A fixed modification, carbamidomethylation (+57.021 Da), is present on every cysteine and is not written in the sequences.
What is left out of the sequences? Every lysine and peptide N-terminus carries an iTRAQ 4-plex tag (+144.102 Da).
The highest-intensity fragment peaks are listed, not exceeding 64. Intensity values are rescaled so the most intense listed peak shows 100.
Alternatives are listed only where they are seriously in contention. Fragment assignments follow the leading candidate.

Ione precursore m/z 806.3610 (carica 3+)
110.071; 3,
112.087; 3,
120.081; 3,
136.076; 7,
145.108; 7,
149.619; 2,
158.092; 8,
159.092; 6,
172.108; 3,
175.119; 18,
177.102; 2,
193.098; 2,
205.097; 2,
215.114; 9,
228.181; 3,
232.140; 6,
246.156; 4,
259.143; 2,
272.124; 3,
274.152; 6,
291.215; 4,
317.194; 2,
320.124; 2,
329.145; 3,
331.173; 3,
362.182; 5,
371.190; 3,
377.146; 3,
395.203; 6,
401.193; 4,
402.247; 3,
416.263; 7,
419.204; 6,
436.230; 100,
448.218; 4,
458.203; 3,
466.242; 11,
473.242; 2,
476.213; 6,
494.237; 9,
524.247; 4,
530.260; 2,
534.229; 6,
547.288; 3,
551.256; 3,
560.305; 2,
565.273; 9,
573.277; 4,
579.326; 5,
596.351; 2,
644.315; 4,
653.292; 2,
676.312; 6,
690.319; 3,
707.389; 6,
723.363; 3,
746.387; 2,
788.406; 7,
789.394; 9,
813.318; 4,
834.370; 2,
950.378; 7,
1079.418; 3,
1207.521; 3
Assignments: 110.071 (Imm-H) | 112.087 (Imm-R-NH3) | 136.076 (Imm-Y) | 145.108 (intact tag) | 158.092 (y1-NH3) | 159.092 (Imm-W) | 175.119 (y1) | 215.114 (y2-NH3) | 232.140 (y2) | 246.156 (a1) | 274.152 (b1) | 331.173 (b2) | 395.203 (y3) | 458.203 (internal AWAE) | 466.242 (a3) | 494.237 (b3) | 524.247 (y4) | 565.273 (b4) | 653.292 (y5) | 676.312 (y9^2) | 813.318 (y6) | 950.378 (y7) | 1079.418 (y8)
Suggested sequence: EGYAWAEDKEHCEEYGR (near certain)
Elemental formula: C99[13C]6H149N27[15N]2O35S
Calculated mass: 2416.0634 Da
Bond coverage: 13 of 16
From protein: RNA-splicing ligase RtcB homolog (Rtcb, Q99LF4)

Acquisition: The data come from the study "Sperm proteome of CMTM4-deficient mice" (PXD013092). Sample from Mus musculus. Sample details: material: sperm; itraq mix: Cmtm4 knockout and wild type. Proteolytic enzyme: trypsin. Spectrometer: Q Exactive.